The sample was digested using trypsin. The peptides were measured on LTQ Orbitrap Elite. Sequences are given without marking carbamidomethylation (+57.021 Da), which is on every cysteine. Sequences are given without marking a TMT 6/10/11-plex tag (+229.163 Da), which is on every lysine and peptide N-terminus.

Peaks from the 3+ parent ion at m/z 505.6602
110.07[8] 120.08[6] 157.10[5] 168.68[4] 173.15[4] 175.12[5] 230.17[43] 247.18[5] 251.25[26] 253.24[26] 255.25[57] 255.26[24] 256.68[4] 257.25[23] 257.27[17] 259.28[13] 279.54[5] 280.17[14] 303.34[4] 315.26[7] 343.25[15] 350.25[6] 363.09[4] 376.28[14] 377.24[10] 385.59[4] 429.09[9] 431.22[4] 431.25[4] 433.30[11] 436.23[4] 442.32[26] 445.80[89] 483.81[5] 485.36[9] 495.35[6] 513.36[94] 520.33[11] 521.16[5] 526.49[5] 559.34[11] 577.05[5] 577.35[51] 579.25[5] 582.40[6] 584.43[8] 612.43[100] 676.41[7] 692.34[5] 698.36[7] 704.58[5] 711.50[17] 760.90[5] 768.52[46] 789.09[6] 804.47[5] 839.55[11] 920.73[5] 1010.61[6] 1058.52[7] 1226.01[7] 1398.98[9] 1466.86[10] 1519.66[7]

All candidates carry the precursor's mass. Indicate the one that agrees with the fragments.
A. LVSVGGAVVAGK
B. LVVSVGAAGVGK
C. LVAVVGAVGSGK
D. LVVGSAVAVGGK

C; LVAVVGAVGSGK. Matching b and y ions: 4 for A, 4 for B, 12 for C and 4 for D.

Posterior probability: 99%
What each peak is: b_4 = 612.43, b_3 = 513.36, y_4 = 577.35, b_6 = 768.52, tag ion = 230.17, b_2 = 442.32, b_5 = 711.50, b_1 = 343.25, y_1 = 376.28, y_4-H2O++ = 280.17, y_4-H2O = 559.34, y_3 = 520.33, y_2 = 433.30, b_7 = 839.55, a_3 = 485.36, a_4 = 584.43, y_5 = 676.41, a_1 = 315.26, b_3-H2O = 495.35, int(VG) = 157.10